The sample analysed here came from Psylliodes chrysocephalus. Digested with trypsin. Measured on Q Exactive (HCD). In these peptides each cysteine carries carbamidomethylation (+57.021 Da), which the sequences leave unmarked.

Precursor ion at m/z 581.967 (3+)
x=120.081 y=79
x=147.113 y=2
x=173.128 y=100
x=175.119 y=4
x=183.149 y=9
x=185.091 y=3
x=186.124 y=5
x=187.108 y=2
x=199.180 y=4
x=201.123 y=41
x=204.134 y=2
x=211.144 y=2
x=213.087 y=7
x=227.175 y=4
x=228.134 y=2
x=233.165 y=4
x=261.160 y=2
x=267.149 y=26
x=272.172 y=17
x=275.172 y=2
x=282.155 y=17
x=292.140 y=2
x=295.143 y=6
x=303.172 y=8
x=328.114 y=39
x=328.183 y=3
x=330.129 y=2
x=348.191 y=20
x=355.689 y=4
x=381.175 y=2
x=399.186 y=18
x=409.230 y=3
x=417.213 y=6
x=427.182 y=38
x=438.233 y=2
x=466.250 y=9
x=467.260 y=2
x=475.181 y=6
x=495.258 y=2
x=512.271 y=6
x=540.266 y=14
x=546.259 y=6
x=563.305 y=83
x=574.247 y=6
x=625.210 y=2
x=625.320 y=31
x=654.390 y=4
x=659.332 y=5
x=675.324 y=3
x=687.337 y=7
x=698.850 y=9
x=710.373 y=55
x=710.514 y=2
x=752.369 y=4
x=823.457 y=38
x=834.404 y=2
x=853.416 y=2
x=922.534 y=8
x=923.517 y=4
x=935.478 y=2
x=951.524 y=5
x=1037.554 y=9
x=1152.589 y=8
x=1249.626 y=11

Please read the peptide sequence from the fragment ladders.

The neutral mass is 1742.879 Da for the 3+ precursor at m/z 581.967.

y series, read from the C-terminus, beginning at water plus a proton (19.018):
y1 175.119: +156.101 = R
y2 272.172: +97.053 = P
y3 409.230: +137.058 = H
y4 466.250: +57.020 = G
y5 563.305: +97.055 = P
y6 710.373: +147.068 = F
y7 823.457: +113.084 = L/I
y8 922.534: +99.077 = V
y9 1037.554: +115.020 = D
y10 1152.589: +115.035 = D
y11 1249.626: +97.037 = P
Remainder from the last y ion to MH+: 494.26 = a gap of unknown composition

Take a proton (1.007) as the start and read the b series from the N-terminus:
b2 201.123: +200.116 = a gap consistent with L/I + S, or T + V
b3 348.191: +147.068 = F
b4 495.258: +147.067 = F

Combined: {200.116}FFPDDVLFPGHPR. These steps give only the mass of each gap. Any L could be I.

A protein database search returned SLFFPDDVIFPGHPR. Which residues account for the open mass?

- SL: calculated 200.116, observed 200.116
Total: 1742.878 Da calculated, 1742.879 Da from the precursor.

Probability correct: 99%
Fragment ions:
* 120.081 = Imm-F
* 173.128 = a2
* 175.119 = y1
* 185.091 = int(PD-CO)
* 201.123 = b2
* 213.087 = int(PD)
* 233.165 = int(LF-CO)
* 261.160 = int(LF)
* 267.149 = int(FF-CO)
* 272.172 = y2
* 282.155 = y5^2+
* 292.140 = int(PGH)
* 295.143 = int(FF)
* 328.114 = int(PDD)
* 330.129 = int(DDV)
* 348.191 = b3
* 355.689 = y6^2+
* 409.230 = y3
* 427.182 = int(PDDV)
* 466.250 = y4
* 475.181 = int(FPDD)
* 495.258 = b4
* 540.266 = int(PDDVI)
* 563.305 = y5
* 625.320 = y11^2+
* 687.337 = int(PDDVIF)
* 698.850 = y12^2+
* 710.373 = y6
* 823.457 = y7
* 922.534 = y8
* 1037.554 = y9
* 1152.589 = y10
* 1249.626 = y11